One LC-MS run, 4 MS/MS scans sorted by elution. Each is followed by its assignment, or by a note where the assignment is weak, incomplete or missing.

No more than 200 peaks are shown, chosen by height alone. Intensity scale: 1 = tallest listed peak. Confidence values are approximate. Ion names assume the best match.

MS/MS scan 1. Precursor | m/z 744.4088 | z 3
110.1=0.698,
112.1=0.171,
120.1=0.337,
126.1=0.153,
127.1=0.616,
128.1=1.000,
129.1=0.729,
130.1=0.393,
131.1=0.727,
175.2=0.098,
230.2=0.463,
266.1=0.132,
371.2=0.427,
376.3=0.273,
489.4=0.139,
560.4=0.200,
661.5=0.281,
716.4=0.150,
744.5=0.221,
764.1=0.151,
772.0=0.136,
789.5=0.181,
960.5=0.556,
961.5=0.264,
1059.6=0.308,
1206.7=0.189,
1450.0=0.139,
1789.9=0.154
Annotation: none made
Best candidate: unassigned

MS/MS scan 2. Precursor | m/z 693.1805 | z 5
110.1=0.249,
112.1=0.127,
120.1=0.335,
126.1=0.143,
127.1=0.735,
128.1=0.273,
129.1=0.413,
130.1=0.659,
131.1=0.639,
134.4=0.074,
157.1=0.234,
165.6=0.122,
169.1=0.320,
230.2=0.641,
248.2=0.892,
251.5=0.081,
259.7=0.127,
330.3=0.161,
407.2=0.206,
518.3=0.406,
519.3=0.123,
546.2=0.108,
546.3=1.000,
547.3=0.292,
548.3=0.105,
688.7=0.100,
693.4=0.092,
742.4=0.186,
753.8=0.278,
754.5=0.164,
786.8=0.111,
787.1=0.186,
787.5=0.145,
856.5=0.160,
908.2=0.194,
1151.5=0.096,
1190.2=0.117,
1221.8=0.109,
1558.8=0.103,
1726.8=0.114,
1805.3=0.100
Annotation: none made
Best candidate: no reliable match

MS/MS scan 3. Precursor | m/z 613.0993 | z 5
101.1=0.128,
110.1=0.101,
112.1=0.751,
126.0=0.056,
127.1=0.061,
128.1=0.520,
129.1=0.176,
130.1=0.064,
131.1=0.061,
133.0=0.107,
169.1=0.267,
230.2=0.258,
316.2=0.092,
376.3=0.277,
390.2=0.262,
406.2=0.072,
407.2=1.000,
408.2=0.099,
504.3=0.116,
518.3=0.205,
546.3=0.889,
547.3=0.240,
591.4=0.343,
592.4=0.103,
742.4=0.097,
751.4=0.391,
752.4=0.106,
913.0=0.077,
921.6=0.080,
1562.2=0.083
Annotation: none made
Best candidate: unassigned

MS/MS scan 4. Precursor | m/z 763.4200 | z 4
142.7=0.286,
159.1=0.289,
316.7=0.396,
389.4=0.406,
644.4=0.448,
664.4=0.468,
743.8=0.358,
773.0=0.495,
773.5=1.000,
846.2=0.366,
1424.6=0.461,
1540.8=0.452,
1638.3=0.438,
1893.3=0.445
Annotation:
y3 +LTR	389.4
y6 +SMG	664.4
b8^2+	644.4
b10^2+ +QE	773.0
immonium W	159.1
Best candidate: (+229.16)-SSVINSLK(+229.16)QEWIC(+57.02)NVGISMGLTR
Certainty: 60%

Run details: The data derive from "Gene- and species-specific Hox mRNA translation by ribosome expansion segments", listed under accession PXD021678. Biological source: Mus musculus. Recorded for this sample: strain: FVB; material: embryo lysate; time: embryonic day 11.5; extract: 4xS1m aptamer RNA pulldown, RNase A eluate. The protein sample was treated with trypsin for digestion. Fragmentation by HCD; spectra measured on LTQ Orbitrap Elite. Fragments were measured at unit resolution, so match them within 0.5 m/z.